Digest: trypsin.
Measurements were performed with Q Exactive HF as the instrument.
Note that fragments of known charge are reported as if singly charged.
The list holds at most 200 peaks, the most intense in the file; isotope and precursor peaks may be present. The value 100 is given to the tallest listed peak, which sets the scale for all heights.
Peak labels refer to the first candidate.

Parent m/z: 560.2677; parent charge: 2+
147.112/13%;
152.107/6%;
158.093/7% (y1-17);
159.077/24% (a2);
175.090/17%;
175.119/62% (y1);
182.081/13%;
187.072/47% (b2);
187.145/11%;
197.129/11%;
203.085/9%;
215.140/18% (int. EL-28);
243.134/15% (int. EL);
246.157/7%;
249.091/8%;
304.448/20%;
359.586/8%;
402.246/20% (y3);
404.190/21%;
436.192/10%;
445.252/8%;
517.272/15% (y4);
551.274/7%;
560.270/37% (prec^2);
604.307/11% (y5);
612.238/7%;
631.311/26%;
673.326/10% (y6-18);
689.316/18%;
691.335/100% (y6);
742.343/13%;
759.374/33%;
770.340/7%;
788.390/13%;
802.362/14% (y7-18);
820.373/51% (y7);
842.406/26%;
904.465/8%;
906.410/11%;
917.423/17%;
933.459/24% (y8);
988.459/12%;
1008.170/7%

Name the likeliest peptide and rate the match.
1) GELESSDQVR - firm

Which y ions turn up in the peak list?
y1, y3, y4, y5, y6, y7 and y8.

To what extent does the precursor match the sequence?
m/z calculated: 560.2675. Resulting error: +0.4 ppm.